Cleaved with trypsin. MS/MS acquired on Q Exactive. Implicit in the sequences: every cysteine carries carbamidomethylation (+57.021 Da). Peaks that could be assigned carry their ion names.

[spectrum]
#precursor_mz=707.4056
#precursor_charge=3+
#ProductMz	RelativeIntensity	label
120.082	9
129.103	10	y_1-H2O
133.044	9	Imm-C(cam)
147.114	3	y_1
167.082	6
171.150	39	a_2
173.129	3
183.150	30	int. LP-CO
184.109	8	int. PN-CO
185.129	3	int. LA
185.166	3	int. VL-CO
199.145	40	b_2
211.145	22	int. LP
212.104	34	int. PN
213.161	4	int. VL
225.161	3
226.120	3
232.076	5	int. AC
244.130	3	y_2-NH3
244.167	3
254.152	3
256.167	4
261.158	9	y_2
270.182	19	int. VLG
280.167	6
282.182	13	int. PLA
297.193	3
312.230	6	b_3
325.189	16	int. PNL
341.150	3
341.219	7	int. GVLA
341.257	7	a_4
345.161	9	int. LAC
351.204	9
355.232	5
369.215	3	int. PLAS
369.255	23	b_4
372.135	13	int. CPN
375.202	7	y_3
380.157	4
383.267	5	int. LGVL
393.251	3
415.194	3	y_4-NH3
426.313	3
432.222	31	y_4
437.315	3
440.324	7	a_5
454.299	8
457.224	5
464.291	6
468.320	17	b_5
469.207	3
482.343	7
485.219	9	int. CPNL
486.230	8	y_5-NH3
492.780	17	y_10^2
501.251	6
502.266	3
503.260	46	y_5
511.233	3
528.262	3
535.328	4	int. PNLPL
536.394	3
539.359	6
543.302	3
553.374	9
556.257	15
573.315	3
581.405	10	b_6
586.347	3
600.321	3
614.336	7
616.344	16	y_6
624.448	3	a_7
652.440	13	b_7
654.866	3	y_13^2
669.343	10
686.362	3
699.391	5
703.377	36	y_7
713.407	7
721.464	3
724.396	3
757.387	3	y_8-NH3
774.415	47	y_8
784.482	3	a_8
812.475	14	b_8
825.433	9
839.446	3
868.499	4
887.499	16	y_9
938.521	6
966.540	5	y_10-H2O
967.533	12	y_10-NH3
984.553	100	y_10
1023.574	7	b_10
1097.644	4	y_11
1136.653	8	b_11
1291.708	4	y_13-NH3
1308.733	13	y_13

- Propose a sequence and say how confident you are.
  VVLGVLACPNLPLASIAGNNK 99%